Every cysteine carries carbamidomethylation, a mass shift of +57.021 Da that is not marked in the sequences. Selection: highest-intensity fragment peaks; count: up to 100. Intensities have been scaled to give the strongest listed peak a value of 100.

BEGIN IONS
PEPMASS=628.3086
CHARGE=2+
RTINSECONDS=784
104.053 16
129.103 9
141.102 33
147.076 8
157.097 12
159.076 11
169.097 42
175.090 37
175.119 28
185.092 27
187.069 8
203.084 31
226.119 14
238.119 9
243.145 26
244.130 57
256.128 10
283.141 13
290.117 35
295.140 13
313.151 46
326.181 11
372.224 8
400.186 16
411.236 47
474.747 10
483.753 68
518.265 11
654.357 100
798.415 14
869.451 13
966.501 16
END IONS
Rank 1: MASPAGSPANKPQ
Estimated confidence: very strong
Modified residues: none
Elemental formula: C52H86N16O18S
Precursor mass error: -0.0 ppm
Intensity explained: 89%
Bond coverage: 8 of 12
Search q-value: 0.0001
Neutral mass: 1254.603 Da
Order not shown by the fragments: M1-A2, G6-S7, P8-N10
Interpreted peaks:
654.357  y(6)
483.753  y(10)++
244.130  y(2)
411.236  internal-PANK
313.151  internal-SPAG
169.097  internal-PA
175.090  a(2)
290.117  b(3)
141.102  internal-PA-CO
203.084  b(2)
185.092  internal-SP
243.145  internal-NK
104.053  imm(M)
966.501  y(10)
798.415  y(8)
226.119  y(2)-H2O
869.451  y(9)
283.141  internal-PAN
157.097  internal-SP-CO
159.076  internal-AS
518.265  y(11)-H2O++
256.128  internal-ASP
474.747  y(10)-H2O++
238.119  internal-ASP-H2O
372.224  y(3)
147.076  y(1)

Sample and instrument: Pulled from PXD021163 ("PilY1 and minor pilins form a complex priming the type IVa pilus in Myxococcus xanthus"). Organism: Myxococcus xanthus DK 1622. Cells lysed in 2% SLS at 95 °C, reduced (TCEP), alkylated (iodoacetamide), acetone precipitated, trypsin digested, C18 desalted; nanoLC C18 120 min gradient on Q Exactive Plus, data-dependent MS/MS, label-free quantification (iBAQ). Sample details: strain: DK1622 derivative. Enzyme used for proteolysis: trypsin.